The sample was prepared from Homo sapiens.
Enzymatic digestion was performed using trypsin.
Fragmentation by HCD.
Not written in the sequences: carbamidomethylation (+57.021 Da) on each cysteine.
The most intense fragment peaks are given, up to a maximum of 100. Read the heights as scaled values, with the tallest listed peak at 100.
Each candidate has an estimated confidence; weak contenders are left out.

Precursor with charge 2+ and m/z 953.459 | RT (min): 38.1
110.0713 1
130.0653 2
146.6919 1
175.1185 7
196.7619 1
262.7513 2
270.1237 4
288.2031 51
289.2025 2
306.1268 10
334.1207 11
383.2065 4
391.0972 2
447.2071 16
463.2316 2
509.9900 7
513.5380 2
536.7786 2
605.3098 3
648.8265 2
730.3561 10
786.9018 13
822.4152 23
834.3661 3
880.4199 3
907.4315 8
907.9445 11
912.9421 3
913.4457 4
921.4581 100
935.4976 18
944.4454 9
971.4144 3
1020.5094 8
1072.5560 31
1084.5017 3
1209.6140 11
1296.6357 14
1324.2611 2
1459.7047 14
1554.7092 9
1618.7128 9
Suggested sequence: M(+15.99)WIYSHHIYQQDLR
ID confidence: 0.99
Molecular formula: C87H124N24O23S | Intensity explained: 89% | Cleavages seen: 9 of 13 | Protein's organism: Homo sapiens
Marked peaks: 175.12: y1; 288.20: y2; 822.42: y6; 935.50: y7; 1072.56: y8; 536.78: y8++; 1209.61: y9; 605.31: y9++; 1296.64: y10; 648.83: y10++; 1459.70: y11; 730.36: y11++; 786.90: y12++; 334.12: b2; 447.21: b3; 834.37: b6; 971.41: b7; 1084.50: b8; 1618.71: b12; 270.12: b2-CH4SO; 383.21: b3-CH4SO; 1020.51: b8-CH4SO; 1554.71: b12-CH4SO; 306.13: a2; 921.46: precursor-CH4SO++; 944.45: precursor-H2O++; 463.23: internal-WIY; 110.07: imm(H)